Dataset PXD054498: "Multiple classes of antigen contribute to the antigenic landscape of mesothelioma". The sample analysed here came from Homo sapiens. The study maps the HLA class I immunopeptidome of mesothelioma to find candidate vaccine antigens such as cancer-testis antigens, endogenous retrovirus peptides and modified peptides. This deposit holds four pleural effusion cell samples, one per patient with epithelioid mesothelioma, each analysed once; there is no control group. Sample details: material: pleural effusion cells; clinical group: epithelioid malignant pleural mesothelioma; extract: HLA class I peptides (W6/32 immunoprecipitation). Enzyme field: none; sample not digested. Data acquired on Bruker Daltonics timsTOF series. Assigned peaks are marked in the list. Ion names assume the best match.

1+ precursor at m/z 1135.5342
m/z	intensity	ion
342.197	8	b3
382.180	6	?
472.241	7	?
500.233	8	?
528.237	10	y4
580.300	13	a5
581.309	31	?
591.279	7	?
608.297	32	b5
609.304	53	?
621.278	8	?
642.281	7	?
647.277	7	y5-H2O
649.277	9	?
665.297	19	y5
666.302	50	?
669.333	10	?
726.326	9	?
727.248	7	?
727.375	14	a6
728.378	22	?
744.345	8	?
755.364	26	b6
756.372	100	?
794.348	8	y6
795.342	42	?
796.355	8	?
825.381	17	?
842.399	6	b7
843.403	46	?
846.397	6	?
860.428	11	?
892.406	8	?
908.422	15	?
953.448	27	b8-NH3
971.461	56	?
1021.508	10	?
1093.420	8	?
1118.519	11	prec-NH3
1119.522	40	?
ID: DLIEHFSQF - 99%
PTMs: none
Chemical formula: C53H74N12O16
Precursor mass error: -6.7 ppm
Share of listed intensity explained: 23%
Backbone bonds with an ion: 5 of 8
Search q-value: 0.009
Protein match: Heterogeneous nuclear ribonucleoprotein A0 (HNRNPA0, Q13151)
Position in protein: 113-121
Organism: Homo sapiens
Order not fixed by the main ion series: D1-I3, Q8-F9